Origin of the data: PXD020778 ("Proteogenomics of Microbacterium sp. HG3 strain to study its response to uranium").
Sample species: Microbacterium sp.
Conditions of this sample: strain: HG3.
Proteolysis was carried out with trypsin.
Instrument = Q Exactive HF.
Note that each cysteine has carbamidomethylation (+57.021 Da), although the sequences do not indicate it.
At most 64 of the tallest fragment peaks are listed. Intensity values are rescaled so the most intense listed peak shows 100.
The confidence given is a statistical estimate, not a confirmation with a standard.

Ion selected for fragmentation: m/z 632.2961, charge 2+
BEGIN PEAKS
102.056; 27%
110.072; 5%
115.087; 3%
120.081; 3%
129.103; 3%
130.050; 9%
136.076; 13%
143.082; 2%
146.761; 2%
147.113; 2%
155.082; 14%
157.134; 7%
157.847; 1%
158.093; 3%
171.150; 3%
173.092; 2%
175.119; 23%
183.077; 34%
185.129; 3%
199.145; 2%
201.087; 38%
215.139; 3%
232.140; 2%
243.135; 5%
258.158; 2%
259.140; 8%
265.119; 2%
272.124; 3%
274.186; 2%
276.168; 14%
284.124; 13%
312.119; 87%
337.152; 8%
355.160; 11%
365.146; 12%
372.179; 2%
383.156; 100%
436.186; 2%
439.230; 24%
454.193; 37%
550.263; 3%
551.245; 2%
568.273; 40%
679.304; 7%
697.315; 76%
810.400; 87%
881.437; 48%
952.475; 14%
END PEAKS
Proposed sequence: (pyro)-QAEAALEEYTR
Certainty: confident
Mods: cyclisation to pyroglutamate on the N-terminus | Calculated mass: 1262.5779 Da | Explained intensity: 94% | Backbone bonds with an ion: 9 of 10 | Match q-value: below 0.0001 | Precursor neutral mass: 1262.578 Da | Order not fixed by the main ion series: Q1-A2
Ion assignments:
mz,ion
102.06,Imm-E
115.09,internal-AA-CO
136.08,Imm-Y
143.08,internal-AA
155.08,a2
157.13,internal-AL-CO
158.09,y1-NH3
173.09,internal-AE-CO
175.12,y1
183.08,b2
185.13,internal-AL
201.09,internal-AE
215.14,internal-LE-CO
243.14,internal-LE
258.16,y2-H2O
259.14,y2-NH3
265.12,internal-YT
272.12,internal-AEA
276.17,y2
284.12,a3
312.12,b3
355.16,a4
365.15,b4-H2O
372.18,internal-LEE
383.16,b4
436.19,b5-H2O
439.23,y3
454.19,b5
550.26,y4-H2O
551.25,y4-NH3
568.27,y4
697.32,y5
810.40,y6
881.44,y7
952.48,y8